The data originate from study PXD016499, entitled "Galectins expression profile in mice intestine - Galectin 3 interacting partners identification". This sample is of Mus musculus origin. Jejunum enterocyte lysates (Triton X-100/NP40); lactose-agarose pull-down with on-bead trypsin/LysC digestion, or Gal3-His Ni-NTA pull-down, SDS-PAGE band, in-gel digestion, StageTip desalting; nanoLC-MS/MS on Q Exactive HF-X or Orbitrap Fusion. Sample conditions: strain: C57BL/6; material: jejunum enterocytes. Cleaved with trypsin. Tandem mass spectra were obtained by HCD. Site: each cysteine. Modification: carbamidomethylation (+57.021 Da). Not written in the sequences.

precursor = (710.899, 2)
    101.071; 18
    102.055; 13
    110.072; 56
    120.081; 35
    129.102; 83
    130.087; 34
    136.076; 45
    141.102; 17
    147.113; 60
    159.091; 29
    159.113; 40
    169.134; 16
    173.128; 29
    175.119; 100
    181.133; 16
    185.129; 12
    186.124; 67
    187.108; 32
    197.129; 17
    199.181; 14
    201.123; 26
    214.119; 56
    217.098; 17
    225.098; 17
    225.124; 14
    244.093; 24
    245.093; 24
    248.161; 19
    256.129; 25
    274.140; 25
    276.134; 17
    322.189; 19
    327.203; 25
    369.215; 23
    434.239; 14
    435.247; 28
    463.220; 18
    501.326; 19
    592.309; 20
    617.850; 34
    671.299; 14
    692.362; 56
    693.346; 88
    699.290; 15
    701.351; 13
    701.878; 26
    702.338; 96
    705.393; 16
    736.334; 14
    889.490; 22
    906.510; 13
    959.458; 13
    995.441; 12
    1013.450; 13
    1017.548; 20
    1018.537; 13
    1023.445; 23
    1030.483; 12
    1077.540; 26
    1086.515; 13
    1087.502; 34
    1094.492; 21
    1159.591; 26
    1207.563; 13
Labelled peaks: [(175.119, "y1"), (501.326, "y4"), (906.510, "y7"), (617.850, "y10++"), (187.108, "b2"), (274.140, "b3"), (889.490, "y7-NH3"), (1017.548, "y8-NH3"), (256.129, "b3-H2O"), (369.215, "b4-H2O"), (159.113, "a2"), (101.071, "Imm-Q"), (102.055, "Imm-E"), (136.076, "Imm-Y")]
Interpretation: SVSIQYLEAVRR
Estimated confidence: 0.90
Alternatives: n/a
Mods: none | Chemical formula: C62H105N19O19 | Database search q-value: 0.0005 | Protein: Aminoacylase-1 (Acy1, Q99JW2) | Organism: Mus musculus | Neutral mass: 1419.783 Da